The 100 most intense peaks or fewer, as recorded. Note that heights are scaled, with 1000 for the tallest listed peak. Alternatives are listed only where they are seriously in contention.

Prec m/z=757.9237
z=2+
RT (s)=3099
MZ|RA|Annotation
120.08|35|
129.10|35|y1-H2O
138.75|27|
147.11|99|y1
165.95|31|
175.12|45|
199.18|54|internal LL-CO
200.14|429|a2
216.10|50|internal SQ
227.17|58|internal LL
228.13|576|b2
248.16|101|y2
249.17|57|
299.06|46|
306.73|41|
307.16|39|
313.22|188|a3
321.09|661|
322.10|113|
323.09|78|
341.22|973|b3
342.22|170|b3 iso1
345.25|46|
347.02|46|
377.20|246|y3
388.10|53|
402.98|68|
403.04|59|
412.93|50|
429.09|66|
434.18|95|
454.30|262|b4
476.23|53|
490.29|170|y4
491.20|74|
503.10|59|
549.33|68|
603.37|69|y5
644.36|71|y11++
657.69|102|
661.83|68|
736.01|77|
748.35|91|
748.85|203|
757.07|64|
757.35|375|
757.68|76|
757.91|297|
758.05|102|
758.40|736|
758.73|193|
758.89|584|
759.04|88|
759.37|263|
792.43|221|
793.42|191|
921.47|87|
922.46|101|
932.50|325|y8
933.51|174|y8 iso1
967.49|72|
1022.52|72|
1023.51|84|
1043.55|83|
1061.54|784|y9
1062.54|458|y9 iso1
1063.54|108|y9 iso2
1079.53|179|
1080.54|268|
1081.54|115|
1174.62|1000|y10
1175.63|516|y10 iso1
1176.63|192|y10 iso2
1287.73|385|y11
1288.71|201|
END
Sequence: NLLLENSQLLETK
P(correct): 99%
Not ruled out: nothing close
Modified residues: none; Elemental formula: C66H115N17O23; Calculated mass: 1513.8352 Da; Explained intensity: 52%; Backbone bonds with an ion: 9 of 12; Species: Homo sapiens; Order not shown by the fragments: N1-L2, N6-Q8

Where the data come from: organism=Homo sapiens. Peptides were fragmented with HCD.